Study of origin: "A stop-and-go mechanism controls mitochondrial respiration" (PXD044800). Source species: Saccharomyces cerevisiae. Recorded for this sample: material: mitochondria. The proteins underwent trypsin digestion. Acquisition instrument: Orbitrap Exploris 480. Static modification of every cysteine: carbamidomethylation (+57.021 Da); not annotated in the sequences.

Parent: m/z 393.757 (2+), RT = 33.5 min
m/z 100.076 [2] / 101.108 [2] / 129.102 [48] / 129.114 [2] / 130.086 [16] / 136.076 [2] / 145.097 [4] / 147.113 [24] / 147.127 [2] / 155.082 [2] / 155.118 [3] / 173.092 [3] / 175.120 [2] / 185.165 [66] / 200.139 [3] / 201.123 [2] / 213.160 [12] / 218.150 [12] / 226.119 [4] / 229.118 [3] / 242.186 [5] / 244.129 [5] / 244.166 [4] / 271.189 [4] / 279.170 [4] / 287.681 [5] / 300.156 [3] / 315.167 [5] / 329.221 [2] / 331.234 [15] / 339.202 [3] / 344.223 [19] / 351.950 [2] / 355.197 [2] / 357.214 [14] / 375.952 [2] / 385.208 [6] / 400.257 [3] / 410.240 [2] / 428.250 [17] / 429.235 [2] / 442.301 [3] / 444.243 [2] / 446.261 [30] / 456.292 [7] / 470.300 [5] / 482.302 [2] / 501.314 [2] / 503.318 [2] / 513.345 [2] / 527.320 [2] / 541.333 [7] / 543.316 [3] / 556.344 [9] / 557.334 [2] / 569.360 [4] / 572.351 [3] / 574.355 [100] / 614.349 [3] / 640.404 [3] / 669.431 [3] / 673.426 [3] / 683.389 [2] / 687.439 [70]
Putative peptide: VLKDIAK
Reliability: 99%
Not ruled out: nothing close
Mods: none | Elemental formula: C36H67N9O10 | Calculated monoisotopic mass: 785.5011 Da | Backbone bonds with an ion: 6 of 6 | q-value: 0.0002 | From protein: Probable 2-methylcitrate dehydratase (PDH1, Q12428) | Protein positions: 40-46 | Organism: Saccharomyces cerevisiae | Observed mass: 785.499 Da | Stretches of unproven order: none
Ion assignments:
147.113	y(1)
218.150	y(2)
331.234	y(3)
446.261	y(4)
574.355	y(5)
287.681	y(5)++
687.439	y(6)
344.223	y(6)++
213.160	b(2)
569.360	b(5)
640.404	b(6)
129.102	y(1)-H2O
130.086	y(1)-NH3
200.139	y(2)-H2O
201.123	y(2)-NH3
428.250	y(4)-H2O
429.235	y(4)-NH3
556.344	y(5)-H2O
557.334	y(5)-NH3
279.170	y(5)-NH3++
669.431	y(6)-H2O
185.165	a(2)
229.118	internal DI
242.186	internal LK
244.129	internal KD
300.156	internal DIA
357.214	internal LKD
470.300	internal LKDI
101.108	imm. K